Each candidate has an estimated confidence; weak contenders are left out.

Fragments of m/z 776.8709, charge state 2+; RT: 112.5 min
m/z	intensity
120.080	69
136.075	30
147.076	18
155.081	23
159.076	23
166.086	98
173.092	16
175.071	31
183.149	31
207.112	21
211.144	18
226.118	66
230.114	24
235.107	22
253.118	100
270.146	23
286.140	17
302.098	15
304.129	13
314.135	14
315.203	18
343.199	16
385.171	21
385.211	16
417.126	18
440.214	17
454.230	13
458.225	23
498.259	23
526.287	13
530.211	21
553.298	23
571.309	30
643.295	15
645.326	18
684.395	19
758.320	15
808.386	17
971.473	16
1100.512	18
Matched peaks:
y1 +F	166.086
y2 +S	253.118
b2 +AT	173.092
b4 +AV	343.199
b5 +D	458.225
b6 +L	571.309
b7 +L	684.395
b10 +DGD	971.473
b11 +E	1100.512
y2-H2O	235.107
b2-H2O	155.081
b3-H2O	226.118
b5-H2O	440.214
b6-H2O	553.298
a4	315.203
int SS-CO	147.076
int SS	175.071
int AVD	286.140
int GDE	302.098
int DGDE	417.126
imm F	120.080
Rank 1: ATAVDLLDGDELSSF
Chance of being right: 99%
Theoretical neutral mass: 1551.7304 Da | Matched intensity: 64% | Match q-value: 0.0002 | Order not shown by the fragments: A1-T2, A3-V4, D8-D10, L12-S13

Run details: Taxonomy: Arabidopsis thaliana. The study asks how light and the E3 ligase COP1 control intron retention and nuclear detainment of intron-retained transcripts through the spliceosome during Arabidopsis seedling photomorphogenesis. For this proteomics part, tagged dominant cop1-6 suppressor proteins (DCS1–DCS6) were immunoprecipitated from overexpression lines, and co-purified proteins were identified to define the DCS interactomes and their links to the spliceosome. Protein cleavage by trypsin. These are HCD spectra acquired on Orbitrap Fusion.